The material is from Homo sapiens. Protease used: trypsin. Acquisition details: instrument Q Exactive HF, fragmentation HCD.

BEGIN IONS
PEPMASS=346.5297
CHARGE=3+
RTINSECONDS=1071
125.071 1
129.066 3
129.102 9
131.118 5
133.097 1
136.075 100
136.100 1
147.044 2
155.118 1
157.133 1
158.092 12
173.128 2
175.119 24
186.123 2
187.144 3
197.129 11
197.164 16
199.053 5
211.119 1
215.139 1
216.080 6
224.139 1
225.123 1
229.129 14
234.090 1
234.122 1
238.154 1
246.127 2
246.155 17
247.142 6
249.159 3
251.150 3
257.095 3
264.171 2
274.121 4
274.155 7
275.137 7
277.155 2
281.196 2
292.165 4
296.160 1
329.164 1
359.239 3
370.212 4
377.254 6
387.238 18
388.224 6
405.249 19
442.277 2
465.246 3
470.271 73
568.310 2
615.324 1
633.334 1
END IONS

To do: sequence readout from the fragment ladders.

A neutral mass of 1036.567 Da follows from the precursor at m/z 346.5297 with charge 3+.

y ions in order from the C-terminus, measured from water plus a proton (19.018):
y1 175.119: +156.101 = R
y2 246.155: +71.036 = A
y3 359.239: +113.084 = L/I
y4 470.271: +111.032 = E(-18.01)
y5 633.334: +163.063 = Y
Last y ion to whole peptide (MH+): 404.24 = an unread stretch

Beginning at a proton (1.007), read the b ions from the N-terminus:
b2 292.165: +291.158 = possibly K + Y (order not shown)
b3 405.249: +113.084 = L/I
b4 568.310: +163.061 = Y

Together the steps give [291.158]LYE[Dehydrated]LAR, with each open stretch written as its mass. Read L as L or I.

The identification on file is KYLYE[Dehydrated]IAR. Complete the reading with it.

- KY: calculated 291.158, observed 291.158
Its calculated mass is 1036.571 Da, and the precursor gives 1036.567.

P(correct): 90%
Peak labels: 136.075 (imm(Y)), 158.092 (y1-NH3), 175.119 (y1), 197.129 (internal E[Dehydrated]I-CO), 225.123 (internal E[Dehydrated]I), 229.129 (y2-NH3), 246.155 (y2), 249.159 (internal YL-CO), 264.171 (a2), 274.155 (b2-H2O), 275.137 (b2-NH3), 277.155 (internal YL), 292.165 (b2), 296.160 (internal E[Dehydrated]IA), 359.239 (y3), 377.254 (a3), 387.238 (b3-H2O), 388.224 (b3-NH3), 405.249 (b3), 470.271 (y4), 568.310 (b4), 615.324 (y5-H2O), 633.334 (y5)